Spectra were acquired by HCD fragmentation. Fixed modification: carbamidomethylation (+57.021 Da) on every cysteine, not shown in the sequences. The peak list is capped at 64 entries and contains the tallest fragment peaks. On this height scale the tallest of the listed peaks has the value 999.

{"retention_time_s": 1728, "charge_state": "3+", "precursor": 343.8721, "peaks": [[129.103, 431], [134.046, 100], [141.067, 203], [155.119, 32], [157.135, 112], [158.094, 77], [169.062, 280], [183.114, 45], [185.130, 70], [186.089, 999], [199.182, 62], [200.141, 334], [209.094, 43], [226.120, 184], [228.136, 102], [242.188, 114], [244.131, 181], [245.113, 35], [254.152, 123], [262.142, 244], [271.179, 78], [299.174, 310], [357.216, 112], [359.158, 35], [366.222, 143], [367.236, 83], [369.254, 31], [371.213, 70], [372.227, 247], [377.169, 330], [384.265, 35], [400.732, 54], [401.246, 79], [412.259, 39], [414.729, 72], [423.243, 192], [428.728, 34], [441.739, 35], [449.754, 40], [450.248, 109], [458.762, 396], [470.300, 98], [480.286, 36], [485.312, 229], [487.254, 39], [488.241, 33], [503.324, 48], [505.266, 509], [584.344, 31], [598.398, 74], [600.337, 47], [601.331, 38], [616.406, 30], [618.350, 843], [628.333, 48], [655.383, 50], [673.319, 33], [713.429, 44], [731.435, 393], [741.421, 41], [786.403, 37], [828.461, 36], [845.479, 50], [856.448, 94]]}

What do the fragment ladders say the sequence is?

The precursor ion (m/z 343.8721, charge 3+) has a neutral mass of 1028.594 Da.

y ions read from the C-terminal end; the starting point is water plus a proton (19.018):
y1 134.046: +115.028 = D
y2 262.142: +128.096 = K
y3 377.169: +115.027 = D
y4 505.266: +128.097 = K
y5 618.350: +113.084 = L/I
y6 731.435: +113.085 = L/I
y7 845.479: +114.044 = N
Intact peptide (MH+) less the final y ion: 184.12 = a mass that would fit A + L/I

b series read N-terminus first; origin at a proton (1.007):
b2 185.130: +184.123 = a mass that would fit A + L/I
b3 299.174: +114.044 = N
b4 412.259: +113.085 = L/I

What the steps support is [184.123]NLLKDKD; they leave the rest open. Each L may be isoleucine.

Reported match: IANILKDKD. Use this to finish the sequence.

Gap 184.123 -> IA (184.121)
The peptide's calculated mass is 1028.587 Da.

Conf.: very high, 99%
Peak identities: [(134.046, "y1+"), (157.135, "a2+"), (158.094, "int AN-CO"), (185.130, "b2+"), (186.089, "int AN"), (200.141, "int NI-CO"), (228.136, "int NI"), (242.188, "int LK"), (244.131, "y2-H2O+"), (245.113, "y2-NH3+"), (262.142, "y2+"), (271.179, "a3+"), (299.174, "b3+"), (357.216, "y6-H2O++"), (359.158, "y3-H2O+"), (366.222, "y6++"), (372.227, "int KDK"), (377.169, "y3+"), (384.265, "a4+"), (412.259, "b4+"), (414.729, "y7-NH3++"), (423.243, "y7++"), (449.754, "y8-H2O++"), (450.248, "y8-NH3++"), (458.762, "y8++"), (470.300, "int ILKD"), (485.312, "int LKDK"), (487.254, "y4-H2O+"), (488.241, "y4-NH3+"), (505.266, "y4+"), (600.337, "y5-H2O+"), (618.350, "y5+"), (713.429, "y6-H2O+"), (731.435, "y6+"), (845.479, "y7+")]